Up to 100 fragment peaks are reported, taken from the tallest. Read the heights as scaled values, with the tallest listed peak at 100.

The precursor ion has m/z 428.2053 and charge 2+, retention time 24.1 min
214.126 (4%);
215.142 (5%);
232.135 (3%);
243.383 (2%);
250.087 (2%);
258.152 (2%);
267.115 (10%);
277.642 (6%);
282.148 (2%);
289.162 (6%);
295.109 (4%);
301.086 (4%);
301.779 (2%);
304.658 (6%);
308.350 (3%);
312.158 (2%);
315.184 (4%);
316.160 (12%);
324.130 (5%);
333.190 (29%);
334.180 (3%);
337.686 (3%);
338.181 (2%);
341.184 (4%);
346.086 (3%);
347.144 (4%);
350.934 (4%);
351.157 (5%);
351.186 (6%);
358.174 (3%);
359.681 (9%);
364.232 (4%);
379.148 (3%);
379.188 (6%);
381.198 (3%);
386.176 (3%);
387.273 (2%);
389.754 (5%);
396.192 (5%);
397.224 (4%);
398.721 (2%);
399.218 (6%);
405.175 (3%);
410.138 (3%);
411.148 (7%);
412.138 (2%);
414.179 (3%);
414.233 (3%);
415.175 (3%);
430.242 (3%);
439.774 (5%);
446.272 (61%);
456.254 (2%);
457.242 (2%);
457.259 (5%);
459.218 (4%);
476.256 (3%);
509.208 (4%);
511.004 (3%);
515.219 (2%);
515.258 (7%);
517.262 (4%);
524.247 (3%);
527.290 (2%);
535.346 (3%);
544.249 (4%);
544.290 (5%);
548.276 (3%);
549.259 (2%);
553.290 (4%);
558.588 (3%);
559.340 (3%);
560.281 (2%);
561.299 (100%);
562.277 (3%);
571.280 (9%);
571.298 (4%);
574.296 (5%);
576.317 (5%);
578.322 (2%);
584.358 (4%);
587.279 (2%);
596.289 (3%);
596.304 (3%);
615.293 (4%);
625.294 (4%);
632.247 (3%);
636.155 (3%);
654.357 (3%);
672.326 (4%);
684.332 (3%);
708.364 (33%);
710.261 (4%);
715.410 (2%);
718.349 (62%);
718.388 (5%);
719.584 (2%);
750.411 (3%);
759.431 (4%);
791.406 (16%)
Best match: M(ox)FDLTGR
ID confidence: confident
Mods: oxidation on M1
Elemental formula: C36H58N10O12S
Monoisotopic mass: 854.3956 Da
Precursor mass error: +0.5 ppm
Share of listed intensity explained: 38%
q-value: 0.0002
Protein's organism: Brucella abortus
Measured neutral mass: 854.396 Da
Fragment matches: 333.190 = y3 | 446.272 = y4 | 561.299 = y5 | 708.364 = y6 | 295.109 = b2 | 410.138 = b3 | 316.160 = y3-NH3 | 267.115 = a2

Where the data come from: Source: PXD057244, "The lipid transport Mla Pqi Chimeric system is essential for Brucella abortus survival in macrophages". In terms of species, the sample is from Brucella abortus. Proteins were cut into peptides with trypsin. Spectrometer: timsTOF Pro.